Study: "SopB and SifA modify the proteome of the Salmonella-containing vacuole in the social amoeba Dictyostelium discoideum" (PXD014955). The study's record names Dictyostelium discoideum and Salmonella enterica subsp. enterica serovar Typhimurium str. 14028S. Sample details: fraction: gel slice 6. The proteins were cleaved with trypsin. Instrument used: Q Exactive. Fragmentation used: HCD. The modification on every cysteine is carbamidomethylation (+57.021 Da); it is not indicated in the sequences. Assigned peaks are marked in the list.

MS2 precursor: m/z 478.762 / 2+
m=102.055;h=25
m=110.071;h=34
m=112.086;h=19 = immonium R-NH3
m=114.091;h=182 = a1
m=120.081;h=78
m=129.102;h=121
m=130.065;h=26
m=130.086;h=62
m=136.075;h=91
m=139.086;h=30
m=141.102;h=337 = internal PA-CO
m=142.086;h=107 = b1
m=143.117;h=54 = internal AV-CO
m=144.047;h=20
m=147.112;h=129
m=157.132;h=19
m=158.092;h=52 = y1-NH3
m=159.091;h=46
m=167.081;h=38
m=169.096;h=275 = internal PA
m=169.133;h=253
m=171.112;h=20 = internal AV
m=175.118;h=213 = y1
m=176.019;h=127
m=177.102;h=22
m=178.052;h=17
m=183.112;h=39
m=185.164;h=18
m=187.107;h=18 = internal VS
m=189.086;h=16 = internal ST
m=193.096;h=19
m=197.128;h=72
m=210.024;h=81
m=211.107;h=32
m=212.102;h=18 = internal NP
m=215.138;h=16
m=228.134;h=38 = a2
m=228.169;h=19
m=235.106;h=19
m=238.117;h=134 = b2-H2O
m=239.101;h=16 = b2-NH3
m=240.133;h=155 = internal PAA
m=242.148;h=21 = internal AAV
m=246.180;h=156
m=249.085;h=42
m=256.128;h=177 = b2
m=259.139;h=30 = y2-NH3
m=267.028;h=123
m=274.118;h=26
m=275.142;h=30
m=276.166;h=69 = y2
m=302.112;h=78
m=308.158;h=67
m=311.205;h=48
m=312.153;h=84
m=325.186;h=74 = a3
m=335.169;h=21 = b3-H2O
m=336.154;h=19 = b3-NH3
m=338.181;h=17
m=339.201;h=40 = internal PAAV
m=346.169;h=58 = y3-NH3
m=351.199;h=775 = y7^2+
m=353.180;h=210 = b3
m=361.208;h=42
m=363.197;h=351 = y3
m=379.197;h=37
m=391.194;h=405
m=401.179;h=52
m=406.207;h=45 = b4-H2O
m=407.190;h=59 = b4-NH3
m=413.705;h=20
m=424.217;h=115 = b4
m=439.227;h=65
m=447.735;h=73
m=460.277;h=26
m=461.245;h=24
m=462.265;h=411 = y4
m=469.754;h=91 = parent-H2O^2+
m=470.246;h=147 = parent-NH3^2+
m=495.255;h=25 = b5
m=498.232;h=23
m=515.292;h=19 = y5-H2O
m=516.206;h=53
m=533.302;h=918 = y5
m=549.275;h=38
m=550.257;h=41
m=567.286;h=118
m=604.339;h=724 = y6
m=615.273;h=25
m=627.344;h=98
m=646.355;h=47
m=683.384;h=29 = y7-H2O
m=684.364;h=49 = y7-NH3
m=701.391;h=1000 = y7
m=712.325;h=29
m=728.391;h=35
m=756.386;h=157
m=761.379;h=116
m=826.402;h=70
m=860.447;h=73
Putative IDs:
1. [+27.9949]-LNPAAVSTR | speculative